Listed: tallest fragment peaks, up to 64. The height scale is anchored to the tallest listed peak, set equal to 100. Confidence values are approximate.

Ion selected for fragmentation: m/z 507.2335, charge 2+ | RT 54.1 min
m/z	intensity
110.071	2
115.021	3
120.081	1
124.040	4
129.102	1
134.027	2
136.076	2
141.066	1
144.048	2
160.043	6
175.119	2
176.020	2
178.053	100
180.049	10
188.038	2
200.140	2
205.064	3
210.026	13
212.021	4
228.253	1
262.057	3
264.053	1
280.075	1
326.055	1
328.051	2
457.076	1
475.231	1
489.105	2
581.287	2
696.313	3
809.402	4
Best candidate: GM[Oxidation]IDC[Carbamidomethyl]FVR - 90%
PTMs: oxidation on M2 and carbamidomethylation on C5
Molecular formula: C42H68N12O13S2
Theoretical neutral mass: 1012.4470 Da
Matched intensity: 10%
Bonds covered: 4 of 7
From protein: ADP/ATP translocase (LOC112466793, A0A6J1RDL6)
Protein positions: 55-62
Peak assignments: 120.081 F immonium | 141.066 b2-CH4SO | 175.119 y1 | 205.064 b2 | 475.231 prec-CH4SO²⁺ | 581.287 y4 | 696.313 y5 | 809.402 y6

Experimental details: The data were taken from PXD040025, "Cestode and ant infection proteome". The sample was obtained from Temnothorax nylanderi. The peptides result from digestion with trypsin. MS/MS on Q Exactive HF, fragmentation by HCD.